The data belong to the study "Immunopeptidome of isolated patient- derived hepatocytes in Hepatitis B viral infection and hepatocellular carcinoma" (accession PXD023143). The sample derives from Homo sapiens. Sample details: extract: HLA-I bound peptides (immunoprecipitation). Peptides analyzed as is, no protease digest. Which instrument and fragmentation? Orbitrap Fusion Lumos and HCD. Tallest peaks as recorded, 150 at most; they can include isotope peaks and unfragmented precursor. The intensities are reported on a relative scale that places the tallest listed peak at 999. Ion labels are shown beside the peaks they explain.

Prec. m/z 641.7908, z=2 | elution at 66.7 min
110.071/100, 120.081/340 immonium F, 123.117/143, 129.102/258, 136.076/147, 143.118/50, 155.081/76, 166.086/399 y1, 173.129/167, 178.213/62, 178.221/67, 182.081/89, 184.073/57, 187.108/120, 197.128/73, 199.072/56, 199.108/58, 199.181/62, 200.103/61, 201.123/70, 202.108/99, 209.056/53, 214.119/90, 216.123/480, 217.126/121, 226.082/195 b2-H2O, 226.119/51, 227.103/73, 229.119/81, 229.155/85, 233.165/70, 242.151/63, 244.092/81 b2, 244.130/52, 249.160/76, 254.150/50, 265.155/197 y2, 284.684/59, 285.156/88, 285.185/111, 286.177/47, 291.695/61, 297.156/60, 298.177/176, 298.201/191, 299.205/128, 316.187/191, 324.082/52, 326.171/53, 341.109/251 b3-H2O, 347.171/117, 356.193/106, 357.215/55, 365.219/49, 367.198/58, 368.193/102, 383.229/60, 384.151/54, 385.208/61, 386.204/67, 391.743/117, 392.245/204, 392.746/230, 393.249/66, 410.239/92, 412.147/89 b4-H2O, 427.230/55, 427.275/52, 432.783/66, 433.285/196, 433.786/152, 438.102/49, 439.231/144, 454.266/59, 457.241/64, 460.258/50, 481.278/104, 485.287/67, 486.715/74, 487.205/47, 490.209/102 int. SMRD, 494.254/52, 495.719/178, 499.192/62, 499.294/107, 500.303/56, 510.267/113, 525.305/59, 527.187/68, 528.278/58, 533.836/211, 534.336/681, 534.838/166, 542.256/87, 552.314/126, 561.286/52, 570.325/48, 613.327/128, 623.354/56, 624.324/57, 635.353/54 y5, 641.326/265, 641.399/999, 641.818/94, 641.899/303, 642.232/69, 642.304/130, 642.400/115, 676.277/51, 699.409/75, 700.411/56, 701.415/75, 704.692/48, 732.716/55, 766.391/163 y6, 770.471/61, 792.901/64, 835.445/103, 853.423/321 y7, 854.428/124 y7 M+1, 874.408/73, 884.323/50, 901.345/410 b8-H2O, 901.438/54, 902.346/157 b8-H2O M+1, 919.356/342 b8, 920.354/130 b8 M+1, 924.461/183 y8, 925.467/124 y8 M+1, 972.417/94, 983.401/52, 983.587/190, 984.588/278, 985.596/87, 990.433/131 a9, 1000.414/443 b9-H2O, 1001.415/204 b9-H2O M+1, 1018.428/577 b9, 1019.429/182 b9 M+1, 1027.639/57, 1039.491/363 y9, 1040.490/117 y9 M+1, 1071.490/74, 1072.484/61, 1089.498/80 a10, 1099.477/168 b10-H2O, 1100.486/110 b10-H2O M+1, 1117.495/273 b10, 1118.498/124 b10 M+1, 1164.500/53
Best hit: ENDASMRDVVF
How sure: 0.99
Other contenders: none found
Intensity explained: 33% | Cleavages seen: 8 of 10 | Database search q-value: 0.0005 | From protein: Cytochrome b-c1 complex subunit 1, mitochondrial (UQCRC1, P31930) | Location: 174-184 | Organism: Homo sapiens